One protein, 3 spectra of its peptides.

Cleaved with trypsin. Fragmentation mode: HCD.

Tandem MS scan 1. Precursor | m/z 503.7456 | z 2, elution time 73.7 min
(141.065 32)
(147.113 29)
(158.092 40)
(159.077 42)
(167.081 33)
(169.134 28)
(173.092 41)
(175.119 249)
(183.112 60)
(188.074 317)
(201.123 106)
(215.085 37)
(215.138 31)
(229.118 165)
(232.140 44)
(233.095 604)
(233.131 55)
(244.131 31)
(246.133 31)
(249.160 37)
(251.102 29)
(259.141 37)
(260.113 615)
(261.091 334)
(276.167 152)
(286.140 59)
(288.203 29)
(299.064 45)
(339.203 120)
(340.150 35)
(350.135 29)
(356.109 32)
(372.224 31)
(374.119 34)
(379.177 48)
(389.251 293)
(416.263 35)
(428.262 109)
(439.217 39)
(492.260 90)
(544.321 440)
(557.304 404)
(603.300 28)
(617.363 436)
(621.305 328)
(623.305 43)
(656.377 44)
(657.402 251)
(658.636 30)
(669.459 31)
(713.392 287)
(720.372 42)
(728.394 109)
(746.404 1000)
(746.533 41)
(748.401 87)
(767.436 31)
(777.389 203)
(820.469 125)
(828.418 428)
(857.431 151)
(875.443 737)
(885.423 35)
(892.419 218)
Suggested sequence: MEEDILTR (0.99)
Annotation: 746.40: y6; 875.44: y7; 233.10: a2; 617.36: y5; 261.09: b2; 389.25: y3; 175.12: y1; 229.12: int DI; 276.17: y2; 857.43: y7-18; 728.39: y6-18; 201.12: int DI-28; 158.09: y1-17; 259.14: y2-17; 374.12: int EED; 356.11: int EED-18; 215.14: int LT; 372.22: y3-17
Another precursor seems to contribute: ADYIQQLR (2+), giving 288.20: y2; 350.14: b3; 416.26: y3; 544.32: y4; 657.40: y5; 820.47: y6

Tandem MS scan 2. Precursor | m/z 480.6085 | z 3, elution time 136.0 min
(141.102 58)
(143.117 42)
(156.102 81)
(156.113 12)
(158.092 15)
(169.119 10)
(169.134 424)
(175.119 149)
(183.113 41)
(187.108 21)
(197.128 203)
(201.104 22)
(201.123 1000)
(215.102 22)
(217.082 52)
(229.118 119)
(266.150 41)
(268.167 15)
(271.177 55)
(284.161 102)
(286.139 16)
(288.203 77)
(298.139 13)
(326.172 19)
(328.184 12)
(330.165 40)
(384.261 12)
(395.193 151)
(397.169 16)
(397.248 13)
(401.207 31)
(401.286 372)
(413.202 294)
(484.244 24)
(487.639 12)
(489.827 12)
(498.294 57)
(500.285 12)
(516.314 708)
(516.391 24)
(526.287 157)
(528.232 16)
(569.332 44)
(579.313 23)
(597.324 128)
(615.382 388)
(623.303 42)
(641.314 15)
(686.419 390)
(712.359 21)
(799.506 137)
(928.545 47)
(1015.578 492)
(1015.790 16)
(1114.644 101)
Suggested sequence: DIPVSEIAVDLIR (0.99)
Annotation: 201.12: a2; 516.31: y4; 1015.58: y9; 169.13: int PV-28; 686.42: y6; 615.38: y5; 401.29: y3; 413.20: int PVSE; 197.13: int PV; 526.29: int PVSEI; 175.12: y1; 799.51: y7; 597.32: int PVSEIA; 229.12: b2; 284.16: int PVS; 1114.64: y10; 288.20: y2; 271.18: y2-17; 217.08: int SE; 928.55: y8; 623.30: b6-18; 266.15: int PVS-18; 330.17: int SEI; 215.10: int VD; 187.11: int VS; 326.17: b3; 286.14: int AVD; 158.09: y1-17; 641.31: b6; 328.18: int VDL; 384.26: y3-17

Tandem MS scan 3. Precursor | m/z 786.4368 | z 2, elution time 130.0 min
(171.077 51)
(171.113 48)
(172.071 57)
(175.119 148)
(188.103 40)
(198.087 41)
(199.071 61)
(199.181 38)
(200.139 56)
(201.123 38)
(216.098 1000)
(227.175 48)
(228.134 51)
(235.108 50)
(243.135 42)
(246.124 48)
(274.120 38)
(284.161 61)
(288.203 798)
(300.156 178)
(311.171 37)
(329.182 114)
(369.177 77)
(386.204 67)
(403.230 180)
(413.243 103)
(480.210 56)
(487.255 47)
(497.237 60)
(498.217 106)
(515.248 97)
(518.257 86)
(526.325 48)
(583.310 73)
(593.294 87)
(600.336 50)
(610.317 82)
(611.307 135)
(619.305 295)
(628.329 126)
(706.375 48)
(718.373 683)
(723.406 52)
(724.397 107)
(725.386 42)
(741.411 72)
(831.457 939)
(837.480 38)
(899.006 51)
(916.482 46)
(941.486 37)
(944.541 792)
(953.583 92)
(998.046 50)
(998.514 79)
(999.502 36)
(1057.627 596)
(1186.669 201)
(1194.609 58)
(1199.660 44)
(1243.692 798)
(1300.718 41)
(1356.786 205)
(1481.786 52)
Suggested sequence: TNIGELLIVTDDIR (0.99)
Annotation: 216.10: b2; 831.46: y7; 288.20: y2; 1243.69: y11; 944.54: y8; 718.37: y6; 1057.63: y9; 619.31: y5; 1356.79: y12; 1186.67: y10; 403.23: y3; 300.16: int IGE; 175.12: y1; 611.31: b6-17; 628.33: b6; 329.18: b3; 498.22: b5-17; 413.24: int IGEL; 515.25: b5; 518.26: y4; 610.32: b6-18; 369.18: b4-17; 741.41: b7; 386.20: b4; 199.07: b2-17; 497.24: b5-18; 200.14: int NI-28; 723.41: b7-18; 228.13: int NI; 600.34: a6; 227.18: int LL; 171.11: int IG; 487.26: a5; 243.14: int EL; 198.09: b2-18; 188.10: a2; 199.18: int LL-28; 201.12: int VT; 837.48: b8-17; 311.17: b3-18

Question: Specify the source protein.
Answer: protein-secreting ATPase (B9G79_10890, A0A1Z3N9B2, Bdellovibrio bacteriovorus).

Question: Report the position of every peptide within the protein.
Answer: DIPVSEIAVDLIR (66-78), MEEDILTR (305-312), TNIGELLIVTDDIR (501-514).

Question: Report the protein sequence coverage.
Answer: Covered: 35 of 564 residues = 6%.